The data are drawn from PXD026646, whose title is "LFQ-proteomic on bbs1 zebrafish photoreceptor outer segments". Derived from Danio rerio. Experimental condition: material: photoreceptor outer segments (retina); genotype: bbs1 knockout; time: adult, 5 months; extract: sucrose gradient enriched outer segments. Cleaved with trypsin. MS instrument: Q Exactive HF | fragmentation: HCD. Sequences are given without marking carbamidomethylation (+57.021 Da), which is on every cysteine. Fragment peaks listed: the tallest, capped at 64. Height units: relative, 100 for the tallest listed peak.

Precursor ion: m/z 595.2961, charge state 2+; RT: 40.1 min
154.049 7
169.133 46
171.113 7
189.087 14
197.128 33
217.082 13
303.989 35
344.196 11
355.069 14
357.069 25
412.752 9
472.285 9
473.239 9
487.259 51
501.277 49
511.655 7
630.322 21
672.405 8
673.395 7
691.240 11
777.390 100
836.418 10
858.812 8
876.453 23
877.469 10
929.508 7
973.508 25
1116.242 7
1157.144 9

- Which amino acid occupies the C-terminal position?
  R, that is, arginine.

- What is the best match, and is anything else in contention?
  SEPVFEPATGR
Probability: 99%

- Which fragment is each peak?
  [(169.133, "int(PV-CO)"), (189.087, "a(2)"), (197.128, "int(PV)"), (217.082, "b(2)"), (344.196, "int(PVF)"), (473.239, "int(EPVF)"), (487.259, "y(9)++"), (501.277, "y(5)"), (630.322, "y(6)"), (777.390, "y(7)"), (876.453, "y(8)"), (973.508, "y(9)")]

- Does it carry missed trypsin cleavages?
  None present.

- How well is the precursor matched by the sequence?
  Error +0.1 ppm vs. calculated m/z 595.2960.